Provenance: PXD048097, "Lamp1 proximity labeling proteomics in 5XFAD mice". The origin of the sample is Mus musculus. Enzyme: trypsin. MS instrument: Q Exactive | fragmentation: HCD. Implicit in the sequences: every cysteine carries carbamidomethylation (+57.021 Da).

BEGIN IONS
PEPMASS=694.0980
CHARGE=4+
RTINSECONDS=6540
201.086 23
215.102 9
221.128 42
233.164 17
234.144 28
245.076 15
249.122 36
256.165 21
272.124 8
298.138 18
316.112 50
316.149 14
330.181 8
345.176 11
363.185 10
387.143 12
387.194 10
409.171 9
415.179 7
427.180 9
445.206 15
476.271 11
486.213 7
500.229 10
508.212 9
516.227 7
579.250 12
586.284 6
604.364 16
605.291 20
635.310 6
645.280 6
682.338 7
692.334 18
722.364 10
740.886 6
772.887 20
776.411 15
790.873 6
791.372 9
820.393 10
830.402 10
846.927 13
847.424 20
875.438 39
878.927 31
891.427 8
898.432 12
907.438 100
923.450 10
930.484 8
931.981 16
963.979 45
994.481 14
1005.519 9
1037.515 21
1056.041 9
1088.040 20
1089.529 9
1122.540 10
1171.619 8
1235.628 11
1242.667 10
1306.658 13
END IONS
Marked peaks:
* 907.438 = y17^2
* 316.112 = int(AED)
* 963.979 = y18^2
* 221.128 = int(TF-CO)
* 875.438 = y17-CH4SO^2
* 249.122 = int(TF)
* 878.927 = y16^2
* 234.144 = y2
* 201.086 = int(AE)
* 256.165 = b3
* 1037.515 = y19^2
* 1088.040 = y20^2
* 605.291 = y17^3
* 772.887 = y14^2
* 847.424 = b8
* 298.138 = int(DVT-H2O)
* 604.364 = y5
* 931.981 = y18-CH4SO^2
* 776.411 = y7
* 245.076 = int(ED)
* 994.481 = y9
* 316.149 = int(DVT)
* 1306.658 = y12
* 846.927 = y16-CH4SO^2
* 898.432 = y17-H2O^2
* 1235.628 = y11
* 476.271 = y4
* 345.176 = y3-H2O
* 363.185 = y3
* 1122.540 = y10
* 722.364 = y13^2
* 923.450 = y8
* 500.229 = b5
* 1242.667 = y12-CH4SO
* 830.402 = y15^2
* 1056.041 = y20-CH4SO^2
* 1005.519 = y19-CH4SO^2
* 215.102 = int(DV)
* 272.124 = int(AAE)
* 930.484 = y9-CH4SO
* 415.179 = int(AEDV)
* 682.338 = b7-H2O
* 635.310 = int(PDTHAI)
* 586.284 = y16^3
* 740.886 = y14-CH4SO^2
Peptide call: LAAEDVTFIGPDTHAIQAM[+15.9949]GDKIESK
Confidence: very strong, 99%
Other candidates: none found
Modified residues: oxidation on M19; Matched intensity: 82%; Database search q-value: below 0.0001; Protein's organism: Mus musculus